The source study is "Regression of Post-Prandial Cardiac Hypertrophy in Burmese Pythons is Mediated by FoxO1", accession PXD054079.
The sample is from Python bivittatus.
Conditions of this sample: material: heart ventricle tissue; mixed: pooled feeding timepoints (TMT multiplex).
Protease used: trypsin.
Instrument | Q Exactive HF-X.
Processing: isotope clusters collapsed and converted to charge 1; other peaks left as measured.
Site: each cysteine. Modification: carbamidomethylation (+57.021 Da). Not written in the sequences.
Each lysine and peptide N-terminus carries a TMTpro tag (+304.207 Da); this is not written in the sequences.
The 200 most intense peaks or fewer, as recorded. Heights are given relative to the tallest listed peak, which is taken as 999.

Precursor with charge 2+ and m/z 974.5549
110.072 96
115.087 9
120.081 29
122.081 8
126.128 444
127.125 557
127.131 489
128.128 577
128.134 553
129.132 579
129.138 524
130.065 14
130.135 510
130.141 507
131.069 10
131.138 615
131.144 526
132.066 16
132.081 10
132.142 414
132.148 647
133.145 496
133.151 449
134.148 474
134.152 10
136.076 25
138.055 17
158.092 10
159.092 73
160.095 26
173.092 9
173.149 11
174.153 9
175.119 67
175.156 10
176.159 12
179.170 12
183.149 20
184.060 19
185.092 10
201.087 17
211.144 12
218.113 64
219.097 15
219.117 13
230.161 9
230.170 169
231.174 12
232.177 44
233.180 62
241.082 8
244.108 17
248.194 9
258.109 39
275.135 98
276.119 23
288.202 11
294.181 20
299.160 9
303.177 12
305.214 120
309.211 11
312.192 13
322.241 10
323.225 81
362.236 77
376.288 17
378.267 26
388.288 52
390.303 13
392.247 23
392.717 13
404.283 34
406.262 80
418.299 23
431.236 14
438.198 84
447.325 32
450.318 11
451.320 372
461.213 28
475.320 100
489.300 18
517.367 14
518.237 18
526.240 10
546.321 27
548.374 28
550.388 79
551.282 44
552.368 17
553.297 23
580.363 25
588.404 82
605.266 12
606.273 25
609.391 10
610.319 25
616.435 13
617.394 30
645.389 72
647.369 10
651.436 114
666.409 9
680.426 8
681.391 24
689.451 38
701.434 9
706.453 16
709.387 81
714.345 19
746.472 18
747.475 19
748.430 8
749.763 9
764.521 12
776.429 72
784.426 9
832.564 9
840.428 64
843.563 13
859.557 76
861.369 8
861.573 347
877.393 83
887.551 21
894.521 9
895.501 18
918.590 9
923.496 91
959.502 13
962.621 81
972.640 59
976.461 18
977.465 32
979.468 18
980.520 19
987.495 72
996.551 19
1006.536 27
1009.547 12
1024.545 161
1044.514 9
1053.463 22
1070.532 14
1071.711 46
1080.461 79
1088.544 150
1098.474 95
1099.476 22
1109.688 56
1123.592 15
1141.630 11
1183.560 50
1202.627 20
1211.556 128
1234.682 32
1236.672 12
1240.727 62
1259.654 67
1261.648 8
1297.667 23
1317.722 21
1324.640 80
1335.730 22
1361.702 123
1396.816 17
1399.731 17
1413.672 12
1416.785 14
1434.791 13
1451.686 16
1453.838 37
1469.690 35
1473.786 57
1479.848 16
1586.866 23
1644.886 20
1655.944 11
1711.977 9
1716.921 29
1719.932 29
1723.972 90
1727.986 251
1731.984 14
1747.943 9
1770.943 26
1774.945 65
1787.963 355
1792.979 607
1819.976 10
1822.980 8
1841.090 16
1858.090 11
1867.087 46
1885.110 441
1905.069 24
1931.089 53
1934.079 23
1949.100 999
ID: GLITGLLVGQCTQQR
Confidence: probable
Other possibilities: none
PTMs: only the fixed ones
Backbone bonds with an ion: 11 of 14
Measured neutral mass: 1947.095 Da
Annotation: tag reporter at 126.128; tag reporter at 127.125; tag reporter at 127.131; tag reporter at 128.128; tag reporter at 128.134; tag reporter at 129.132; tag reporter at 129.138; tag reporter at 130.135; tag reporter at 130.141; tag reporter at 131.138; tag reporter at 131.144; tag reporter at 132.142; tag reporter at 132.148; tag reporter at 133.145; tag reporter at 133.151; tag reporter at 134.148; tag reporter at 134.152; y1-NH3 at 158.092; y1 at 175.119; y2 at 303.177; tag ion at 305.214; b1 at 362.236; y3 at 431.236; a2 at 447.325; b2 at 475.320; b3 at 588.404; b4 at 689.451; b5 at 746.472; b6 at 859.557; y7 at 877.393; b7 at 972.640; y8 at 976.461; b8 at 1071.711; y10 at 1202.627; y11 at 1259.654; y13 at 1473.786; y14 at 1586.866